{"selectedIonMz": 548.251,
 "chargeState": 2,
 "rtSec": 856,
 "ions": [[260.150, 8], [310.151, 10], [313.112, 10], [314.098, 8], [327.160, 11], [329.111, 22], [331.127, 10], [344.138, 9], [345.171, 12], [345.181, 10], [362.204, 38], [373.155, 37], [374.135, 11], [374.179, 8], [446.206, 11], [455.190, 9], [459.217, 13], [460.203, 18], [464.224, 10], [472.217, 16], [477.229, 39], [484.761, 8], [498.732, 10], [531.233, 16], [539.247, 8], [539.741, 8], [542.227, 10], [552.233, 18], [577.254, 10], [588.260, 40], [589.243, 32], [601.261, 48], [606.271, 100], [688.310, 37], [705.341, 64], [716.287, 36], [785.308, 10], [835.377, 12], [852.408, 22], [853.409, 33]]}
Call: QDFVEDSQK
Reliability: confident, 99%
Next best: none close
Formula: C46H70N12O19
Monoisotopic mass: 1094.4880 Da
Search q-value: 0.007
Labelled peaks:
y3	362.20
y4	477.23
y5	606.27
y6	705.34
y7	852.41
y4-H2O	459.22
y4-NH3	460.20
y5-H2O	588.26
y5-NH3	589.24
y6-NH3	688.31
y7-NH3	835.38
b3-NH3	374.14
b4-H2O	472.22
b5-H2O	601.26
b6-H2O	716.29
precursor-H2O++	539.25
precursor-NH3++	539.74

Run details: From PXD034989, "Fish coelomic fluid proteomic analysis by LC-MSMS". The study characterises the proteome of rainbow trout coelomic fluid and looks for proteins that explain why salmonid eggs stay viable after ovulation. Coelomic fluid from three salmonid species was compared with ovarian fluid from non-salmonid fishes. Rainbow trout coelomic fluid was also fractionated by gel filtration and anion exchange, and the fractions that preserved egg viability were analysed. The digesting enzyme was trypsin. Which instrument? timsTOF Pro.